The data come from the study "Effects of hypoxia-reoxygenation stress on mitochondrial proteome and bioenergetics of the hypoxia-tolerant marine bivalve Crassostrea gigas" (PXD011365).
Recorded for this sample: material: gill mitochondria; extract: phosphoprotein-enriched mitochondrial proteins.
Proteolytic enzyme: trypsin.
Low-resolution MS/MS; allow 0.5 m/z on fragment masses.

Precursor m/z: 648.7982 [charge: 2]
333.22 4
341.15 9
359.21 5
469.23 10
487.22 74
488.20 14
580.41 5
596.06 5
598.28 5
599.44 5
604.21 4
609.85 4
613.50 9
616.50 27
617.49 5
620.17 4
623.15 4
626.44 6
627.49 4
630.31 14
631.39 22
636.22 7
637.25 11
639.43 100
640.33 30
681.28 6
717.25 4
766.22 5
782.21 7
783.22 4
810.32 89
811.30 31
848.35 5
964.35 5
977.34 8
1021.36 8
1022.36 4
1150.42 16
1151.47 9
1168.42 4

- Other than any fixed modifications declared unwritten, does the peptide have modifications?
  No modifications to list.

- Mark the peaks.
    639.43 precursor-H2O²⁺
  810.32 b6
  487.22 y5
  811.30 b6 13C
  1150.42 b10
  488.20 y5 13C
  469.23 y5-H2O
  1151.47 b10 13C
  341.15 b5²⁺
  977.34 y9
  1021.36 b9
  681.28 b5
  964.35 b8
  848.35 y8
  598.28 y6-H2O
  359.21 y7²⁺
  717.25 y7
  1022.36 b9 13C
  333.22 y3

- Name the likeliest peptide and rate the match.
  1) YREMTEPGGEK [0.99]

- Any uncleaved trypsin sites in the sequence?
  The number of missed sites is 1: after R2.

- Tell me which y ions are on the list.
  y3, y5, y7, y8 and y9.